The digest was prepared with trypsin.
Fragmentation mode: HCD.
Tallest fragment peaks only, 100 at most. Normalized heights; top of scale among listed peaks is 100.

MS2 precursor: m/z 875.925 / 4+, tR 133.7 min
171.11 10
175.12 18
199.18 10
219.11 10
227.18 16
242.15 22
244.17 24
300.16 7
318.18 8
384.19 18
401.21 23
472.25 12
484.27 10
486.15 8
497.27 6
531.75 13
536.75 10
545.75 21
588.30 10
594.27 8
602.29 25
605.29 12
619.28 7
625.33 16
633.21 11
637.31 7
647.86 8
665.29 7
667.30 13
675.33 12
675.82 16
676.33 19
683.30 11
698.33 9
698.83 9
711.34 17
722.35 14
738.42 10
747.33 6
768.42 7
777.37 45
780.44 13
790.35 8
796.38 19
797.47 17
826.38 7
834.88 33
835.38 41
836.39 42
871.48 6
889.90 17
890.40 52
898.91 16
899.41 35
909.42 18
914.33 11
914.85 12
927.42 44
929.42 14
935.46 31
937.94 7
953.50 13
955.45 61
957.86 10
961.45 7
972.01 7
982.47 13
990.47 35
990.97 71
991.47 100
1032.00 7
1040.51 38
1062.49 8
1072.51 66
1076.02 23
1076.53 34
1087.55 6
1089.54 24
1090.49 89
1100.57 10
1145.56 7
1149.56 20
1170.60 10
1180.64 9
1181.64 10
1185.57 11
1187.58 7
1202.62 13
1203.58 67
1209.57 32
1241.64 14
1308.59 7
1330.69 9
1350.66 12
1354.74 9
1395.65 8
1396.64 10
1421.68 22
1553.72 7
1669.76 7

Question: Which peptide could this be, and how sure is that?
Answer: ETLDHSIMYIFAVALQDGTWHHVNSYAPER
Est. probability: 0.99

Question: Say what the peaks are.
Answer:
- int. AV, 171.11
- y1, 175.12
- int. FA, 219.11
- int. LQ, 242.15
- int. FAV, 318.18
- y3-NH3, 384.19
- y3, 401.21
- y4, 472.25
- b9-H2O 2+, 536.75
- b9 2+, 545.75
- b10 2+, 602.29
- y10 2+, 605.29
- y16 3+, 637.31
- b6-H2O, 665.29
- b11 2+, 675.82
- b11 2+ 13C, 676.33
- b6, 683.30
- y11 2+, 698.33
- y11 2+ 13C, 698.83
- b12 2+, 711.34
- y6, 722.35
- y13 2+, 777.37
- b7, 796.38
- y14 2+, 834.88
- y14 2+ 13C, 835.38
- y7, 836.39
- y15-H2O 2+, 889.90
- y15-NH3 2+, 890.40
- y15 2+, 898.91
- b8-H2O, 909.42
- b8, 927.42
- y8, 935.46
- y16 2+, 955.45
- y17-NH3 2+, 982.47
- y17 2+, 990.97
- y17 2+ 13C, 991.47
- y18-NH3 2+, 1032.00
- y18 2+, 1040.51
- a9, 1062.49
- y9, 1072.51
- y19 2+, 1076.02
- y19 2+ 13C, 1076.53
- b9, 1090.49
- y20 2+, 1149.56
- b10-H2O, 1185.57
- b10, 1203.58
- y10, 1209.57
- b11, 1350.66
- y11, 1395.65
- b12, 1421.68
- y13, 1553.72

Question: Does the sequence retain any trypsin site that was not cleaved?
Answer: Missed cleavages: none.

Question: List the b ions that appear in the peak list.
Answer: b6, b7, b8, b9, b10, b11 and b12.

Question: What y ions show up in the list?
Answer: y1, y3, y4, y6, y7, y8, y9, y10, y11, y13, y14, y15, y16, y17, y18, y19 and y20.